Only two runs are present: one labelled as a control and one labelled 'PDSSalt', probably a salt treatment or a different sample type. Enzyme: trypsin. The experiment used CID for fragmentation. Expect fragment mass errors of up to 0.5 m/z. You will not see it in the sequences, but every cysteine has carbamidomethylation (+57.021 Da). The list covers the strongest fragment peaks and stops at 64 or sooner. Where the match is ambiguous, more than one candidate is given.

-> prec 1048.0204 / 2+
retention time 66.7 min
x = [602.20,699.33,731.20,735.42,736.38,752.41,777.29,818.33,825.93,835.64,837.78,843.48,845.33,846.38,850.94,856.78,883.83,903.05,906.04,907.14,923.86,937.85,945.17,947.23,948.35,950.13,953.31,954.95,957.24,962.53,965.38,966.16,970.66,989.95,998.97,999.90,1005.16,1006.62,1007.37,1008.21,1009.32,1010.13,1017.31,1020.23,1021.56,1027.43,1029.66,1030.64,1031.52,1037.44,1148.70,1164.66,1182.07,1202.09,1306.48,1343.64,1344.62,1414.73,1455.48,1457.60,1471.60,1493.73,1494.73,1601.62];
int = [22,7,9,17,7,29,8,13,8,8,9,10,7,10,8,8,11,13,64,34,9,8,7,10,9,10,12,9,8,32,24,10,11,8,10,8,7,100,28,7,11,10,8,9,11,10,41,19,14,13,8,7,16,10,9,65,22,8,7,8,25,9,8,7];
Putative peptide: GNLPLEGAPTVVESEPWDGK
Estimated confidence: 0.99
Mods: none | Precursor mass error: -0.3 ppm | Share of listed intensity explained: 34% | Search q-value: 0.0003 | Observed mass: 2094.026 Da | Residues whose order the peaks leave open: G1-N2, P4-E6, P9-V12, P16-K20
Annotation: 1343.64 = y12+, 906.04 = y17++, 962.53 = y18++, 752.41 = b8+, 1471.60 = y14+, 602.20 = y5+, 1344.62 = y12+ isotope, 818.33 = y7+, 1021.56 = a11+, 947.23 = y8+, 1493.73 = b15+, 731.20 = y6+, 1494.73 = b15+ isotope, 1148.70 = b12+, 1414.73 = y13+